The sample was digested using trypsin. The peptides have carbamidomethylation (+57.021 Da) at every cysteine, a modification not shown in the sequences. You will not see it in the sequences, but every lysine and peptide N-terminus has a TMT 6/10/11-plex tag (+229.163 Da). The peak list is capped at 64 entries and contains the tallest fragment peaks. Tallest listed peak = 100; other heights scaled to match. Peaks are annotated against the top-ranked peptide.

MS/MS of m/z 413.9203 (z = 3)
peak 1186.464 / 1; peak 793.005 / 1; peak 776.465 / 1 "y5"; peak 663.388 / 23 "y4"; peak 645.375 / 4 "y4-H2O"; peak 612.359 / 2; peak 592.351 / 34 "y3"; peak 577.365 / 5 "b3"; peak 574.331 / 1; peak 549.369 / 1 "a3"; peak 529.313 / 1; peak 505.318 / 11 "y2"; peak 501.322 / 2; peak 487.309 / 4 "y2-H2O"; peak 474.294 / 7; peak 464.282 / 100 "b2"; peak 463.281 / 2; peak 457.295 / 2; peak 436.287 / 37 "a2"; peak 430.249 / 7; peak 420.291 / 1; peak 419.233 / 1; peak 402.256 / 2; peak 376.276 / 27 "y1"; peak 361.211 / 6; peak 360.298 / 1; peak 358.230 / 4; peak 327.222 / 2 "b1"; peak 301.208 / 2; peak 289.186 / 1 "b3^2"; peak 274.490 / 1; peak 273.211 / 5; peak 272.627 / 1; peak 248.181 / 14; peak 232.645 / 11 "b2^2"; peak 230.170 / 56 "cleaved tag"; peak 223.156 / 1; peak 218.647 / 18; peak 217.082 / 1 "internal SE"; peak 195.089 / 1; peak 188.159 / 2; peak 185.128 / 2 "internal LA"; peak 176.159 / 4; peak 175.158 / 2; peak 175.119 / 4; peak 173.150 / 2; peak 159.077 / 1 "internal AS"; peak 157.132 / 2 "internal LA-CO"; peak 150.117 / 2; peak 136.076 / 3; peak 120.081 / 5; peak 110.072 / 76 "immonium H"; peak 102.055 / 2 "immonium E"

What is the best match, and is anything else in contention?
PHLASEK
ID confidence: high, 99%
Lower-ranked matches: nothing close